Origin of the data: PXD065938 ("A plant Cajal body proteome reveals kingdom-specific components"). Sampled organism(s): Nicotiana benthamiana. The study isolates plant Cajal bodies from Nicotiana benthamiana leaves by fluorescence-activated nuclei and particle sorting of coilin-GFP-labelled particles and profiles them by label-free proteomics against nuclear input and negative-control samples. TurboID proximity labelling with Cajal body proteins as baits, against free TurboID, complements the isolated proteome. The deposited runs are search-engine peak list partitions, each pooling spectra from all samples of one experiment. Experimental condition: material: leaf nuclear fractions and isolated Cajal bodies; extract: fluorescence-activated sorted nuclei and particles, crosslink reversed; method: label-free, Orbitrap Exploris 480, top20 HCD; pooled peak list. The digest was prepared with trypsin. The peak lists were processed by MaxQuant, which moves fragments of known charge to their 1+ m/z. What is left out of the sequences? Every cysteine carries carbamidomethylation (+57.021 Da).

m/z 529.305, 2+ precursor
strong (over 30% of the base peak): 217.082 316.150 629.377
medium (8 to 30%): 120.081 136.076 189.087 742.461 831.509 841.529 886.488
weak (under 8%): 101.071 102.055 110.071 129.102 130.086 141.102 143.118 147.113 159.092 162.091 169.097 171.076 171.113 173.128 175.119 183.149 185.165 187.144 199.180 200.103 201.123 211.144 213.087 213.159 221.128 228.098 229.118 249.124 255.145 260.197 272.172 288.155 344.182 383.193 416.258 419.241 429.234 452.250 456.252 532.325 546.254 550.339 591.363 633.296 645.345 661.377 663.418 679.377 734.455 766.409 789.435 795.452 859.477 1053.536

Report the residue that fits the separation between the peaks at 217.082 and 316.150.
Taking the difference yields 99.068, in agreement with valine (V), residue mass 99.068.

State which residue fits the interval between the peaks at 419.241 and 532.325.
With a residue mass of 113.084, leucine or isoleucine (L/I) matches the gap of 113.084.

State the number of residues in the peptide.
It contains 9 residues.

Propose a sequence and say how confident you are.
#1 SEVLPIFPR	confident

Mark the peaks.
ion	m/z
immonium E	102.055
immonium F	120.081
y1+	175.119
int. LP-CO	183.149
int. VL-CO	185.165
a2+	189.087
int. EV-CO	201.123
int. LP	211.144
int. VL	213.159
b2+	217.082
int. EV	229.118
y2-NH3+	255.145
y2+	272.172
a3+	288.155
b3+	316.150
y3+	419.241
b4+	429.234
y4+	532.325
y5+	629.377
y6+	742.461
y7+	841.529